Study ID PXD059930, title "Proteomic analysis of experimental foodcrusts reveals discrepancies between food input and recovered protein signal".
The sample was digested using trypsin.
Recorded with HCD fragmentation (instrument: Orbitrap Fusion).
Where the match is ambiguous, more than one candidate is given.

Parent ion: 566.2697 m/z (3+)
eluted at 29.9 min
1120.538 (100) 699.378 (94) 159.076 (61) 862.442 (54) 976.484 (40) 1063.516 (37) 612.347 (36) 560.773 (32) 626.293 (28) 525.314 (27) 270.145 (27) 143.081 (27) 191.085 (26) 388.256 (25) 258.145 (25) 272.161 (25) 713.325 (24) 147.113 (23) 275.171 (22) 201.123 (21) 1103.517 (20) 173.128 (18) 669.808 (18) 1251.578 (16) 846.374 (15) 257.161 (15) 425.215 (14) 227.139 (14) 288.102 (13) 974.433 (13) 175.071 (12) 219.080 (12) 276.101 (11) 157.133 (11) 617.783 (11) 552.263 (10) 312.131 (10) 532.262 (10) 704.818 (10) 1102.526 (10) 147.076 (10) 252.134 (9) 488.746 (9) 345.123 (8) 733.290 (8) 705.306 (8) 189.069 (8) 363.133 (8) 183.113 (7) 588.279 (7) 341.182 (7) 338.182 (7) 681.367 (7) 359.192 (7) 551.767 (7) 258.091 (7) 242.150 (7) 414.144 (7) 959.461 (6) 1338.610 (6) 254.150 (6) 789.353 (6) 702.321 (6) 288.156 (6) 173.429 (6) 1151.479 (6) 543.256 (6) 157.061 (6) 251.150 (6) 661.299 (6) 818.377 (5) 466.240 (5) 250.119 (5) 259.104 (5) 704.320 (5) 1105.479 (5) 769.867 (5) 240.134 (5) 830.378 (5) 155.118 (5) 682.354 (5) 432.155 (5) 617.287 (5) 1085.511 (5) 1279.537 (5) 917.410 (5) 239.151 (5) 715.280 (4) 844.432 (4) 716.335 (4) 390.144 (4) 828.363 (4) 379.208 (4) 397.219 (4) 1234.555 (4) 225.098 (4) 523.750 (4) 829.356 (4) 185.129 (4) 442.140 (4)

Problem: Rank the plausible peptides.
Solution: SALSSMGSNYSSHLQK, 99%

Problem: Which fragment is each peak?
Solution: 147.076: int. SS-CO, 147.113: y1, 157.061: int. SS-H2O, 157.133: int. AL-CO, 159.076: b2, 173.128: int. LS-CO, 175.071: int. SS, 183.113: int. LS-H2O, 185.129: int. AL, 189.069: int. MG, 191.085: int. SM-CO, 201.123: int. LS, 219.080: int. SM, 225.098: int. SH, 242.150: int. LQ, 251.150: int. HL, 254.150: b3-H2O, 257.161: y2-H2O, 258.091: int. SMG-H2O, 258.145: y2-NH3, 259.104: int. GSN, 270.145: int. LSS-H2O, 272.161: b3, 275.171: y2, 276.101: int. SMG, 288.156: int. LSS, 312.131: int. SSH, 338.182: int. SHL, 341.182: b4-H2O, 359.192: b4, 363.133: int. SSMG, 379.208: int. HLQ, 388.256: y3, 390.144: int. MGSN, 425.215: int. SSHL, 466.240: int. SHLQ, 488.746: y8^2+, 523.750: y9-NH3^2+, 525.314: y4, 532.262: y9^2+, 551.767: y10-H2O^2+, 552.263: y10-NH3^2+, 560.773: y10^2+, 612.347: y5, 617.287: y11-H2O^2+, 617.783: y11-NH3^2+, 626.293: y11^2+, 661.299: y12-NH3^2+, 669.808: y12^2+, 681.367: y6-H2O, 682.354: y6-NH3, 699.378: y6, 704.320: y13-H2O^2+, 704.818: y13-NH3^2+, 713.325: y13^2+, 769.867: y14^2+, 844.432: y7-H2O, 862.442: y7, 959.461: y8-NH3, 976.484: y8, 1063.516: y9, 1102.526: y10-H2O, 1103.517: y10-NH3, 1120.538: y10, 1234.555: y11-NH3, 1251.578: y11, 1338.610: y12

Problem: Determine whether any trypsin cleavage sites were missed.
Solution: No missed sites.

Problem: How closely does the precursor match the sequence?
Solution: By calculation the m/z is 566.2702, which means an error of -0.8 ppm.